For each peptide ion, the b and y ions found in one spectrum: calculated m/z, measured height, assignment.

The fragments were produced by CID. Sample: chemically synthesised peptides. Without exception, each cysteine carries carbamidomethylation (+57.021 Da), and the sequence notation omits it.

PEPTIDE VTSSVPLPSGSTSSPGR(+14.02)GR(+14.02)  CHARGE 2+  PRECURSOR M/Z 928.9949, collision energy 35
288.155 2 b(3)
375.187 10 b(4)
466.749 4 y(9)²⁺
474.256 8 b(5)
495.260 4 y(10)²⁺
538.776 14 y(11)²⁺
570.347 29 y(5)
571.309 29 b(6)
587.302 61 y(12)²⁺
657.379 18 y(6)
684.393 12 b(7)
741.905 39 y(15)²⁺
744.411 16 y(7)
781.445 6 b(8)
785.421 35 y(16)²⁺
806.420 6 b(17)²⁺
828.937 43 y(17)²⁺
845.459 6 y(8)
868.477 4 b(9)
879.461 24 y(18)²⁺
989.512 14 y(10)
1076.544 4 y(11)
1113.579 6 b(12)
1173.597 49 y(12)
1286.681 6 y(13)
1287.643 6 b(14)
1383.734 100 y(14)
1384.695 22 b(15)
1482.802 2 y(15)
1611.834 14 b(17)
1668.855 14 b(18)

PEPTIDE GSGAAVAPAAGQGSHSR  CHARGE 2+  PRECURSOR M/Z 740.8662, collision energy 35
344.156 3 b(5)
399.210 3 y(3)
400.194 1 y(8)²⁺
443.225 5 b(6)
484.239 4 y(10)²⁺
486.242 6 y(4)
514.262 8 b(7)
519.757 10 y(11)²⁺
543.263 3 y(5)
569.292 6 y(12)²⁺
604.810 6 y(13)²⁺
653.810 2 b(16)²⁺
668.839 1 y(15)²⁺
671.322 3 y(6)
682.352 4 b(9)
712.355 1 y(16)²⁺
728.343 8 y(7)
753.389 1 b(10)
799.381 5 y(8)
870.418 2 y(9)
938.469 2 b(12)
967.470 100 y(10)
1038.508 46 y(11)
1082.522 1 b(14)
1137.576 7 y(12)
1208.613 2 y(13)
1219.581 1 b(15)

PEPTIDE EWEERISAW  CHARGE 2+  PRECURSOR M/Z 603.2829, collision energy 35
205.097 100 y(1)
276.134 48 y(2)
316.129 11 b(2)
363.166 21 y(3)
381.201 5 y(6)²⁺
422.203 6 b(6)²⁺
445.172 15 b(3)
465.719 6 b(7)²⁺
476.250 26 y(4)
501.238 42 b(8)²⁺
538.762 13 y(8)²⁺
574.214 18 b(4)
632.352 24 y(5)
730.315 15 b(5)
761.394 26 y(6)
843.400 16 b(6)
890.437 27 y(7)
930.432 26 b(7)
1001.469 84 b(8)
1076.516 2 y(8)

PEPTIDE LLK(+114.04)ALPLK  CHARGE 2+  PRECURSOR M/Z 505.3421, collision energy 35
147.113 2 y(1)
227.175 15 b(2)
260.197 3 y(2)
357.250 100 y(3)
375.747 1 b(6)²⁺
392.258 71 y(6)²⁺
448.800 65 y(7)²⁺
469.313 51 b(3)
470.334 36 y(4)
540.350 16 b(4)
541.371 70 y(5)
653.434 69 b(5)
750.487 3 b(6)
783.509 86 y(6)
863.571 18 b(7)
896.593 4 y(7)

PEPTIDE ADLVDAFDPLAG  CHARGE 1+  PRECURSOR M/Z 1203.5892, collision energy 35
357.213 2 y(4)
399.224 1 b(4)
472.240 2 y(5)
514.251 2 b(5)
585.288 6 b(6)
619.309 3 y(6)
690.346 2 y(7)
732.356 16 b(7)
805.373 5 y(8)
847.383 41 b(8)
904.441 1 y(9)
944.436 1 b(9)
1057.520 34 b(10)
1128.557 100 b(11)

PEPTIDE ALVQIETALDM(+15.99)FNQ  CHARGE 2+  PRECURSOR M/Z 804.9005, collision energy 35
261.119 5 y(2)
284.197 5 b(3)
408.188 8 y(3)
412.255 8 b(4)
525.340 30 b(5)
555.223 15 y(4)
654.382 57 b(6)
670.250 89 y(5)
755.430 43 b(7)
783.334 100 y(6)
826.467 38 b(8)
854.371 28 y(7)
939.551 90 b(9)
955.419 61 y(8)
1054.578 13 b(10)
1084.462 36 y(9)
1197.546 14 y(10)
1201.613 19 b(11)
1325.604 22 y(11)
1348.682 23 b(12)
1462.725 26 b(13)

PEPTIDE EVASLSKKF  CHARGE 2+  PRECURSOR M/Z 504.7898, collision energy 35
166.086 22 y(1)
229.118 22 b(2)
255.158 1 y(4)²⁺
294.181 34 y(2)
300.155 7 b(3)
311.700 3 y(5)²⁺
355.216 23 y(6)²⁺
358.203 2 b(7)²⁺
387.187 5 b(4)
390.734 66 y(7)²⁺
422.276 54 y(3)
440.269 42 y(8)²⁺
509.308 24 y(4)
587.304 3 b(6)
622.392 34 y(5)
709.424 46 y(6)
715.398 8 b(7)
780.461 100 y(7)
843.493 27 b(8)
879.530 9 y(8)

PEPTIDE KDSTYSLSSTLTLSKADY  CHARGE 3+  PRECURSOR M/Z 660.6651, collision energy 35
297.108 4 y(2)
496.240 9 y(4)
535.754 1 b(10)²⁺
583.272 19 y(5)
592.296 6 b(11)²⁺
593.304 2 y(11)²⁺
595.272 3 b(5)
642.820 8 b(12)²⁺
682.304 2 b(6)
696.356 6 y(6)
699.362 7 b(13)²⁺
742.878 12 b(14)²⁺
795.388 2 b(7)
797.404 10 y(7)
806.925 13 b(15)²⁺
842.444 35 b(16)²⁺
882.420 2 b(8)
899.957 100 b(17)²⁺
910.488 1 y(8)